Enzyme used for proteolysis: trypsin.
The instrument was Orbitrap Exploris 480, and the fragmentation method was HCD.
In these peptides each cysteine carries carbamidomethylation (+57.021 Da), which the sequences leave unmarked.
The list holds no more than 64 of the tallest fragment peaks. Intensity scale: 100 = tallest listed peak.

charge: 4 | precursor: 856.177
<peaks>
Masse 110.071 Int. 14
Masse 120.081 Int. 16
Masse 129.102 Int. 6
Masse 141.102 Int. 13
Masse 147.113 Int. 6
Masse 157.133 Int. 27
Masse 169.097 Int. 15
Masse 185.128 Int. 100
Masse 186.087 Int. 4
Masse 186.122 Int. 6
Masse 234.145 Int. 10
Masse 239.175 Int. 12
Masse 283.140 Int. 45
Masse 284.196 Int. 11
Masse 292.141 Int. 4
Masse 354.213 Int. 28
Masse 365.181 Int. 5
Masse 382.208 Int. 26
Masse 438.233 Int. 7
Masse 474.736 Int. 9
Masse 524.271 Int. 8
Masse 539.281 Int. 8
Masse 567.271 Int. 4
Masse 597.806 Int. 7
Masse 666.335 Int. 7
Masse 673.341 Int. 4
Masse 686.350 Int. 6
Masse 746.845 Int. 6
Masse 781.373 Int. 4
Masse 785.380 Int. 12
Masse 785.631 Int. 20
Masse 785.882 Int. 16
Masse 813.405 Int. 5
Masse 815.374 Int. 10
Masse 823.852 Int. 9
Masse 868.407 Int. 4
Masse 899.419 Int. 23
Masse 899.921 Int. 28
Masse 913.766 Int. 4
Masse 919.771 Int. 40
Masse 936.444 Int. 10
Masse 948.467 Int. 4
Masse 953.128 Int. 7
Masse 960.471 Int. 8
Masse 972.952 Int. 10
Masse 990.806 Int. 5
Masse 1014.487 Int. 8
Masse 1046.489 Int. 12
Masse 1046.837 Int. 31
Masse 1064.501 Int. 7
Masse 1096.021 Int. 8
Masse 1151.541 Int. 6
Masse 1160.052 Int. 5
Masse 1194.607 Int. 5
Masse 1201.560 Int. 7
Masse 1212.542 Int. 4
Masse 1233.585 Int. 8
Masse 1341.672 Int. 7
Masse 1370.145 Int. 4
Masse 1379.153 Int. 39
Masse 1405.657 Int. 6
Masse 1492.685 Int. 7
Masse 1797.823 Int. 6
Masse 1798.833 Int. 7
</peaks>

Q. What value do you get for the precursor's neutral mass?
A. By the relation M = (m/z − 1.00728) × 4, M is 3420.679 Da.

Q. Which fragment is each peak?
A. immonium H = 110.07, immonium F = 120.08, y1-H2O = 129.10, internal-PA-CO = 141.10, y1 = 147.11, a2 = 157.13, internal-PA = 169.10, b2 = 185.13, internal-AN = 186.09, y2 = 234.15, internal-PAN = 283.14, b3 = 284.20, internal-PGH = 292.14, internal-VPAN = 382.21, y4 = 438.23, y5 = 539.28, internal-PGHFQV = 666.34, y6 = 686.35, y13++ = 746.85, y28++++ = 785.38, y28++++ isotope = 785.63, y28++++ 2nd isotope = 785.88, y14++ = 815.37, y22+++ = 868.41, y16++ = 899.42, y16++ isotope = 899.92, y24+++ = 919.77, y8 = 936.44, y17++ = 972.95, y26+++ = 990.81, y18++ = 1046.49, y28+++ = 1046.84, y9 = 1064.50, y19++ = 1096.02, y20-NH3++ = 1151.54, y20++ = 1160.05, y10 = 1201.56, y21++ = 1233.59, y24-H2O++ = 1370.15, y24++ = 1379.15, y12 = 1405.66, y13 = 1492.69, y16 = 1797.82, y16 isotope = 1798.83

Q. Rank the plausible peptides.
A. {"IAVPANVPGHFQVFFPAHSGFHQSYFTGFSK": "99%"}